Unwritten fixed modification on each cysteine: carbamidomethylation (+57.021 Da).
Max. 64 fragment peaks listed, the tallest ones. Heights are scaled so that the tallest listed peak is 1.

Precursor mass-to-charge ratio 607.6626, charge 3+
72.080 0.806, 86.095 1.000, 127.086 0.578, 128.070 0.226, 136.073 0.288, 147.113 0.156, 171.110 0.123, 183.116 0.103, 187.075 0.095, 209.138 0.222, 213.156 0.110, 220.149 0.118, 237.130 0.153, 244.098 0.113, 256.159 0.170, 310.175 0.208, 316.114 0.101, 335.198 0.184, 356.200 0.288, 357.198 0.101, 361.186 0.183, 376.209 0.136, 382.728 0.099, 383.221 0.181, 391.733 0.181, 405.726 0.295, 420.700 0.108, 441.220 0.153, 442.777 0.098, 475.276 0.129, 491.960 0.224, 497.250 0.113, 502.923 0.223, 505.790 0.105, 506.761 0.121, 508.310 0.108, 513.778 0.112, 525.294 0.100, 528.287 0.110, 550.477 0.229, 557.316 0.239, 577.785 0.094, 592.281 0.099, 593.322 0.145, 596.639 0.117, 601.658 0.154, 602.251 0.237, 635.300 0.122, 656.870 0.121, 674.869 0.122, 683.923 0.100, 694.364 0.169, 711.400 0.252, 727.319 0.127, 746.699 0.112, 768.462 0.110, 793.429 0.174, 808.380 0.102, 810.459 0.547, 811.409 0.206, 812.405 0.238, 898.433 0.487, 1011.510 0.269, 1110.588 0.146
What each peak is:
- y1, 147.113
- y2, 310.175
- y4, 508.310
- y7, 811.409
- y8, 898.433
- y9, 1011.510
- y10, 1110.588
- b6, 711.400
- b6(2+), 356.200
- b7, 810.459
- b9(2+), 505.790
- y9-18(2+), 497.250
- b6-17, 694.364
- b7-17, 793.429
- b10-18(2+), 525.294
- a2, 209.138
- precursor-18(3+), 601.658
- imm V, 72.080
- imm L/I, 86.095
- imm Y, 136.073
Candidate: HVVFGK[Carbamyl]VLSGMDVVYK, tentative, 40%; or none of these, tentative, 60%

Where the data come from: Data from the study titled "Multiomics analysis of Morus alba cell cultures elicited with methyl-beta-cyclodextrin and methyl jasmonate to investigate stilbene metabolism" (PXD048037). Biological source: Morus alba. Recorded for this sample: material: suspension culture cells; extract: total protein, phenol extraction, tryptic digest. Digestion of the proteins employed trypsin. Note that the data were acquired on 6550 iFunnel Q-TOF LC/MS with CID fragmentation.